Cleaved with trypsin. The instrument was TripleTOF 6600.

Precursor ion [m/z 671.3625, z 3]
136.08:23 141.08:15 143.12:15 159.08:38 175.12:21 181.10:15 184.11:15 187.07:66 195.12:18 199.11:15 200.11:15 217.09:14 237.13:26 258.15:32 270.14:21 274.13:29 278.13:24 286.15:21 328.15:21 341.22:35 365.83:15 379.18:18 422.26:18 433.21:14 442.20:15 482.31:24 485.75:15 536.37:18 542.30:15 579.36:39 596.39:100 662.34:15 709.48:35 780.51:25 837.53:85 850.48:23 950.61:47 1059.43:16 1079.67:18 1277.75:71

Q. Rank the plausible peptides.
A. DAVATYNPTELGALPPKVR
Reliability: confident, 99%
Competing matches: -

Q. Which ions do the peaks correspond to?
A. 175.12 y1; 596.39 y5; 709.48 y6; 780.51 y7; 837.53 y8; 950.61 y9; 1079.67 y10; 1277.75 y12; 187.07 b2; 482.31 y4-NH3; 579.36 y5-NH3; 159.08 a2; 258.15 a3; 328.15 int. PTE; 136.08 imm Y

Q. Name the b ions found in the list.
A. b2.

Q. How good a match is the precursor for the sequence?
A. m/z calculated: 671.3652. Resulting error: -4.1 ppm.

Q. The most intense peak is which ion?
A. The ion y5 gives the peak at m/z 596.39; it corresponds to the last 5 residues (PPKVR), charge 1+.

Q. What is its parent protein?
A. Predicted metalloendopeptidase (Cgl0155, Q8NTZ7), residues 238 to 256.